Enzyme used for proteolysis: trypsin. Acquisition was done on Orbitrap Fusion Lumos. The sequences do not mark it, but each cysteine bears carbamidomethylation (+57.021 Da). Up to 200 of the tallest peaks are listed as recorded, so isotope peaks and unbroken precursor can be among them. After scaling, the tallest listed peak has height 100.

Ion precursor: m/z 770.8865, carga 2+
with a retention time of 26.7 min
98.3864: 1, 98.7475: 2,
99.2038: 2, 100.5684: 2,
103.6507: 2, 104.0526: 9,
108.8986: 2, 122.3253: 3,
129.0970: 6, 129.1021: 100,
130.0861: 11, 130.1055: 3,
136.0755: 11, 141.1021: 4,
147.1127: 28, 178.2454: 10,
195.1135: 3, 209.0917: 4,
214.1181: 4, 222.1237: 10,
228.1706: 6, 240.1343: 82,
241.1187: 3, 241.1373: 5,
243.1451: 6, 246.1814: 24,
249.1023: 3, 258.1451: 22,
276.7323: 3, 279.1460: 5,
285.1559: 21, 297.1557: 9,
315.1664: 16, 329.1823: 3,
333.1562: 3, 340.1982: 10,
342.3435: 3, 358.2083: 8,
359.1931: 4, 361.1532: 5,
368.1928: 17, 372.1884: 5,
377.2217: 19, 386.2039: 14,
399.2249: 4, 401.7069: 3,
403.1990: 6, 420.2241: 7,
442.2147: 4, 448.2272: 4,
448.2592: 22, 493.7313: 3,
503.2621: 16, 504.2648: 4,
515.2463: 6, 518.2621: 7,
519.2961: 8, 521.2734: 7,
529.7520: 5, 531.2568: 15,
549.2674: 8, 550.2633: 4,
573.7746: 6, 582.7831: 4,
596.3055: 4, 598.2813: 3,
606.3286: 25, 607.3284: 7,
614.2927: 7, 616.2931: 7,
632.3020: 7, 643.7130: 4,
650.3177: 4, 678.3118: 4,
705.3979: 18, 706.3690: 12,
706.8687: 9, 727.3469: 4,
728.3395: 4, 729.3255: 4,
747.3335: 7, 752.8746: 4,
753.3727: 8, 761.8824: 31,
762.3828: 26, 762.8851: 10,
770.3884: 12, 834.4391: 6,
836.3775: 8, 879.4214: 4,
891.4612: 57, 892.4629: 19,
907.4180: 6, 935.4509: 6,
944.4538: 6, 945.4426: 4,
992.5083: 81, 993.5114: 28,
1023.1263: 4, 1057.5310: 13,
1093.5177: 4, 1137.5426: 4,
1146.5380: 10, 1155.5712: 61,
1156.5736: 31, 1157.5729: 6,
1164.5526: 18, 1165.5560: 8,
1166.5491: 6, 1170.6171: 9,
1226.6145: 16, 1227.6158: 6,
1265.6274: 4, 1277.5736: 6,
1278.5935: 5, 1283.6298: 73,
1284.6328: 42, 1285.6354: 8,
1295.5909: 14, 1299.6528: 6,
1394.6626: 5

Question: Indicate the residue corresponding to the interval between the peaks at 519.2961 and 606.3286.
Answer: The gap equals 87.0325 and corresponds to serine (S), which has a residue mass of 87.0320.

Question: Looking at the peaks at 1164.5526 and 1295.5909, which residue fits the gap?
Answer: Spacing 131.0383 -> methionine (M), residue mass 131.0405.

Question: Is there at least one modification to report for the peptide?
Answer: No reportable modification.

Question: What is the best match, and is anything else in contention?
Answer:
  EKGAYTGEVSAAMVK - almost certain

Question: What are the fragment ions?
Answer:
y1	147.1127
y2	246.1814
y3	377.2217
y4	448.2592
y5	519.2961
y6	606.3286
y7	705.3979
y8	834.4391
y9	891.4612
y10	992.5083
y11	1155.5712
y12	1226.6145
y13	1283.6298
y14++	706.3690
b2	258.1451
b3	315.1664
b4	386.2039
b5	549.2674
b6	650.3177
b8	836.3775
b9	935.4509
b11	1093.5177
b12	1164.5526
b12++	582.7831
b13	1295.5909
b14	1394.6626
y1-H2O	129.1021
y1-NH3	130.0861
y2-H2O	228.1706
y13-H2O	1265.6274
b2-H2O	240.1343
b2-NH3	241.1187
b3-H2O	297.1557
b4-H2O	368.1928
b5-H2O	531.2568
b6-H2O	632.3020
b12-H2O	1146.5380
b12-H2O++	573.7746
b13-H2O	1277.5736
a4	358.2083
a5	521.2734
p-H2O++	761.8824
internal-VSAA	329.1823
internal-SAAM	361.1532
internal-KGAY	420.2241
immonium M	104.0526
immonium Y	136.0755
y1-H2O 13C	130.1055
b2-H2O 13C	241.1373
y6 13C	607.3284
y14++ 13C	706.8687
p-H2O++ 13C	762.3828
p-H2O++ 13C2	762.8851
y9 13C	892.4629
y10 13C	993.5114
y11 13C	1156.5736
y11 13C2	1157.5729
b12 13C	1165.5560
b12 13C2	1166.5491
y12 13C	1227.6158
y13 13C	1284.6328
y13 13C2	1285.6354

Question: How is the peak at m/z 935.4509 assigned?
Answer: m/z 935.4509 is assigned as b9, that is, the first 9 residues (EKGAYTGEV), charge 1+.

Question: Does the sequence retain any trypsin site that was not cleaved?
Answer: 1, after K2.